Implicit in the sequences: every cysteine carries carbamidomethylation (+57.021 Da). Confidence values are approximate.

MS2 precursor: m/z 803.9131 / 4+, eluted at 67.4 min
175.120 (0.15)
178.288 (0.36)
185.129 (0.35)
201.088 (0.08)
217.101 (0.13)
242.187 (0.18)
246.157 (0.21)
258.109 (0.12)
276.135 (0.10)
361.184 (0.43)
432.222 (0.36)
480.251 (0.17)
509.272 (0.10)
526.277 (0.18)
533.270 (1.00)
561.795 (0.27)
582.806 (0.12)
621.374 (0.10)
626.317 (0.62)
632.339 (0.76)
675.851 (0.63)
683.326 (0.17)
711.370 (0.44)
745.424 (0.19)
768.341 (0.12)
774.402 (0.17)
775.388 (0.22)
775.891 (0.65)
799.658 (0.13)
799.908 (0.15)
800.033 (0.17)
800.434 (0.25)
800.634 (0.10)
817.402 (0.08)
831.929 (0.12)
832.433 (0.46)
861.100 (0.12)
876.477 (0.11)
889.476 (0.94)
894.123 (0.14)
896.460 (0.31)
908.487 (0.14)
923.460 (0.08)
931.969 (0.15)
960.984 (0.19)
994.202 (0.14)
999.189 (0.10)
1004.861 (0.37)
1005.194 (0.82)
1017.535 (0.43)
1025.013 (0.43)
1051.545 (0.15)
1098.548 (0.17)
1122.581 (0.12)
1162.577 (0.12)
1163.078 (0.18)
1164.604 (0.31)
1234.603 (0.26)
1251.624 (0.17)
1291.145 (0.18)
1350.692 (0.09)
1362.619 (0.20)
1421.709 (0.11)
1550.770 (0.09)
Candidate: KHEIISEAE[Methyl]AEVAEIQEQFQSGLVTAGER - likely, 75% or KHEIISE[Methyl]AEAEVAEIQEQFQSGLVTAGER - unlikely, 10%
Too few site-determining ions to place the modification firmly.
Protein match: DNA-directed RNA polymerase subunit beta' (rpoC, P0A8T8)
Protein's organism: Escherichia coli
Fragment ions, taking the likeliest candidate:
  175.12 y1
  201.09 int(EA)
  258.11 int(QE)
  276.14 int(QF)
  361.18 y3
  432.22 y4
  509.27 y10^2
  526.28 b9^2
  533.27 y5
  561.80 b10^2
  582.81 y11^2
  621.37 b5
  626.32 b11^2
  632.34 y6
  675.85 b12^2
  711.37 b13^2
  745.42 y7
  775.39 y14^2
  775.89 b14^2
  799.66 precursor-NH3^4
  799.91 precursor-NH3^4 isotope
  831.93 y15^2
  832.43 b15^2
  861.10 b23^3
  889.48 y9
  894.12 b24^3
  896.46 b16^2
  908.49 b8
  923.46 y17-NH3^2
  931.97 y17^2
  960.98 b17^2
  1017.54 y10
  1025.01 b18^2
  1051.55 b9
  1098.55 b19^2
  1122.58 b10
  1162.58 b20^2
  1163.08 b20^2 isotope
  1164.60 y11
  1234.60 b22^2
  1251.62 b11
  1291.15 b23^2
  1350.69 b12
  1550.77 b14

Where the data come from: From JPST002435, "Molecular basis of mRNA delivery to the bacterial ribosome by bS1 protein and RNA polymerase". The sample derives from Escherichia coli. Experimental condition: fraction: peptide SEC fraction 5. Proteins were cut into peptides with trypsin. The mass spectrometer used was Orbitrap Fusion Lumos, with HCD as the fragmentation method.